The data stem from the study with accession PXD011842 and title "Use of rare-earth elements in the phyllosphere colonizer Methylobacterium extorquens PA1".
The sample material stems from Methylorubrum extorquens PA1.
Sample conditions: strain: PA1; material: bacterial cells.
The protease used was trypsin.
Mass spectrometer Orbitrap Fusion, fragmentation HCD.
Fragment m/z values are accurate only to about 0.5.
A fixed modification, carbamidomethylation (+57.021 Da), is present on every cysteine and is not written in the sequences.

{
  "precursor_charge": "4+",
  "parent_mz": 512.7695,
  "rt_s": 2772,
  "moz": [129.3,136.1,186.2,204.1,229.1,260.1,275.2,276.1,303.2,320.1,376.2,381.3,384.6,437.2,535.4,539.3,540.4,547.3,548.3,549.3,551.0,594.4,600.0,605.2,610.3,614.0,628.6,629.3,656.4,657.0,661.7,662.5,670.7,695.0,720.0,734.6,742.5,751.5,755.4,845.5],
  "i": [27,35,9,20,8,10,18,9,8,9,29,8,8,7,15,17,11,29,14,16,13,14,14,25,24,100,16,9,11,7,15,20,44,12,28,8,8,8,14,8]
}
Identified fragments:
m/z 204.1: y2 +GK
m/z 275.2: y3 +A
m/z 376.2: y4 +T
m/z 539.3: y5 +Y
m/z 610.3: y6 +A
m/z 695.0: y13^2
m/z 751.5: y14^2 +L
m/z 320.1: b2 +YR
m/z 547.3: b4 +VQ
m/z 549.3: b9^2
m/z 614.0: b10^2 +E
m/z 670.7: b11^2 +I
m/z 720.0: b12^2 +V
m/z 755.4: b13^2 +A
m/z 186.2: y2-H2O
m/z 742.5: y14-H2O^2
m/z 303.2: b2-NH3
m/z 136.1: immonium Y
m/z 548.3: b4 13C
Ranking:
1. YRVQLDQGHEIVAYTAGK [almost certain, 99%]
Modified residues: none
Calculated mass: 2047.0487 Da
Explained intensity: 63%
Bond coverage: 11 of 17
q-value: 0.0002
Taxon: Methylorubrum extorquens